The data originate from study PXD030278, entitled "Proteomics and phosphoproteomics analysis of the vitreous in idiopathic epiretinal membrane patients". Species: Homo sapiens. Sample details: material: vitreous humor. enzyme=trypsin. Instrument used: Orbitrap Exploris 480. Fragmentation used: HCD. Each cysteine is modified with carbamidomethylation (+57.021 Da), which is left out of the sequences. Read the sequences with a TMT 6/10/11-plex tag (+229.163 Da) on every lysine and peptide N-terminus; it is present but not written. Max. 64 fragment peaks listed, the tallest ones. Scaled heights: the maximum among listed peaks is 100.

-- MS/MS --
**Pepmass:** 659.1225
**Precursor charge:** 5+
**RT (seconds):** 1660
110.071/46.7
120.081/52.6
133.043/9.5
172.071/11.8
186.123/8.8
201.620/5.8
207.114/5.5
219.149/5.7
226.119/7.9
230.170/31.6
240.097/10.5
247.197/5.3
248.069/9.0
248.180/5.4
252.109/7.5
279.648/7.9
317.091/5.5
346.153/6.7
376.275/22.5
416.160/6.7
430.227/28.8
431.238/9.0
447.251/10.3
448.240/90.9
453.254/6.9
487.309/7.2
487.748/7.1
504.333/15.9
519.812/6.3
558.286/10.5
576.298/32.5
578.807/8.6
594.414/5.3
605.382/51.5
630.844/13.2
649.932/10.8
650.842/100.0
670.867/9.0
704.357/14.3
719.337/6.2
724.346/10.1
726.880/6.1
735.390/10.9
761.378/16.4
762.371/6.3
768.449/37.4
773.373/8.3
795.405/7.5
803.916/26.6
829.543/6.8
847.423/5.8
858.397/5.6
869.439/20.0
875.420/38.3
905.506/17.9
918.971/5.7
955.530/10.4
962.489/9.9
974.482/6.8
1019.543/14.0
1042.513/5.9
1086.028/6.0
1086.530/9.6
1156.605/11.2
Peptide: W(+31.99)QQGNVFSCSVMHEALHNHYTQK
How sure: 90%
Chemical formula: C138[13C]8H217N39[15N]2O42S2
Precursor error: +0.2 ppm
Bond coverage: 21 of 22
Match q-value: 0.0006
Residues whose order the peaks leave open: A15-L16
Annotated peaks:
ion	m/z
imm(H)	110.071
imm(F)	120.081
imm(C(cam))	133.043
internal-GN	172.071
intact tag	230.170
internal-SC	248.069
internal-HN	252.109
y1	376.275
b1	448.240
y5^2+	453.254
y2-NH3	487.309
y2	504.333
b2-H2O	558.286
b2	576.298
y7^2+	578.807
y3	605.382
y9^2+	670.867
b3	704.357
y16^3+	724.346
y10-NH3^2+	726.880
y10^2+	735.390
b4	761.378
y4	768.449
y17^3+	773.373
y11-NH3^2+	795.405
y11^2+	803.916
a5	847.423
b5-NH3	858.397
y12^2+	869.439
b5	875.420
y5	905.506
y13^2+	918.971
y14^2+	962.489
b6	974.482
y6	1019.543
y15^2+	1042.513
y16^2+	1086.028
y16^2+ M+1	1086.530
y7	1156.605